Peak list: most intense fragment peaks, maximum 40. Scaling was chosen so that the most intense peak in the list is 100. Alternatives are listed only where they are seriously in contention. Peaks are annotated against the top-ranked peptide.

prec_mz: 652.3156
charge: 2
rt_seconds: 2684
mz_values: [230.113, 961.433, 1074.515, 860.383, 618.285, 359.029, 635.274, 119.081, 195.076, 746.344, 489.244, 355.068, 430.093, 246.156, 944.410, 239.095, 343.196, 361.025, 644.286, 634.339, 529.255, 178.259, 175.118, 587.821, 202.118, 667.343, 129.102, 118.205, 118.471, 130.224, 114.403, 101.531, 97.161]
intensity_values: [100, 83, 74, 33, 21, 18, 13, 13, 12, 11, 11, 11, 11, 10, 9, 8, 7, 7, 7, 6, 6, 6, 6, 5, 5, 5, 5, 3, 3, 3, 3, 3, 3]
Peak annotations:
| m/z | ion |
|---|---|
| 175.118 | y1+ |
| 202.118 | a2+ |
| 230.113 | b2+ |
| 246.156 | y2+ |
| 343.196 | b3+ |
| 489.244 | y4+ |
| 618.285 | y5+ |
| 746.344 | y6+ |
| 860.383 | y7+ |
| 944.410 | y8-NH3+ |
| 961.433 | y8+ |
| 1074.515 | y9+ |
Leading candidate: TQITNQENEAR
Probability: 0.99
Theoretical neutral mass: 1302.6164 Da
Cleavages seen: 8 of 10
Precursor neutral mass: 1302.617 Da

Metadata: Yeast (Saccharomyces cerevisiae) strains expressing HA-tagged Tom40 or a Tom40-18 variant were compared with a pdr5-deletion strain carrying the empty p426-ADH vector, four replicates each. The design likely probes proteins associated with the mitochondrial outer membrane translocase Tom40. Conditions of this sample: organism: Saccharomyces cerevisiae. The proteins underwent trypsin digestion. Fragmentation type: HCD.